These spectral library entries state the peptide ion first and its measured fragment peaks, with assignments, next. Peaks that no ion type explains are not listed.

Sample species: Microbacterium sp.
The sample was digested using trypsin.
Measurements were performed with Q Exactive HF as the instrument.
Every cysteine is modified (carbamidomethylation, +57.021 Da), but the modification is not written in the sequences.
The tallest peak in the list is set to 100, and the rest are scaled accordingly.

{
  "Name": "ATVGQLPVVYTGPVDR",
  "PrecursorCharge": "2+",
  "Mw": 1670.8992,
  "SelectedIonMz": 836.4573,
  "masses": [173.092, 175.119, 254.150, 285.156, 299.172, 329.182, 457.242, 543.289, 552.313, 570.324, 807.402, 906.474, 1102.593],
  "heights": [5, 26, 25, 26, 8, 5, 9, 9, 8, 6, 16, 6, 100],
  "annotation": ["b2", "y1", "b3-H2O", "int(VGQ)", "int(GQL)", "b4", "b5", "y5", "b6-H2O", "b6", "y7", "y8", "y10"]
}
How sure: 0.99

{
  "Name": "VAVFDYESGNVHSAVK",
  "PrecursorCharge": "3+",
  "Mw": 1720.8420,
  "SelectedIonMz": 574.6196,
  "masses": [120.081, 129.103, 130.087, 136.076, 143.118, 147.113, 171.113, 219.149, 235.108, 246.182, 247.145, 251.103, 263.102, 265.118, 270.183, 279.097, 293.114, 317.218, 362.171, 395.203, 404.249, 426.167, 541.311, 811.448, 898.477, 1009.508, 1027.522, 1190.585, 1305.611],
  "heights": [66, 21, 15, 53, 75, 26, 100, 30, 5, 5, 4, 28, 19, 6, 5, 12, 7, 4, 10, 5, 12, 6, 18, 19, 41, 5, 18, 12, 7],
  "annotation": ["F immonium", "y1-H2O", "y1-NH3", "Y immonium", "a2", "y1", "b2", "int(VF-CO)", "int(FD-CO)", "y2", "int(VF)", "int(DY-CO)", "int(FD)", "int(YE-CO)", "b3", "int(DY)", "int(YE)", "y3", "int(VFD)", "int(VHSA)", "y4", "int(FDY)", "y5", "y8", "y9", "y10-H2O", "y10", "y11", "y12"]
}
How sure: 0.99

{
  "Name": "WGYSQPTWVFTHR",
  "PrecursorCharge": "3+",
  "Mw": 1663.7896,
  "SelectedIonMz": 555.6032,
  "masses": [120.081, 136.076, 159.092, 171.112, 175.119, 181.097, 193.096, 199.107, 221.091, 244.108, 413.223, 560.294, 659.365, 845.440, 1043.546],
  "heights": [29, 30, 100, 11, 38, 10, 7, 12, 5, 5, 11, 28, 16, 14, 18],
  "annotation": ["F immonium", "Y immonium", "W immonium", "int(PT-CO)", "y1", "int(PT-H2O)", "int(GY-CO)", "int(PT)", "int(GY)", "b2", "y3", "y4", "y5", "y6", "y8"]
}
How sure: 0.99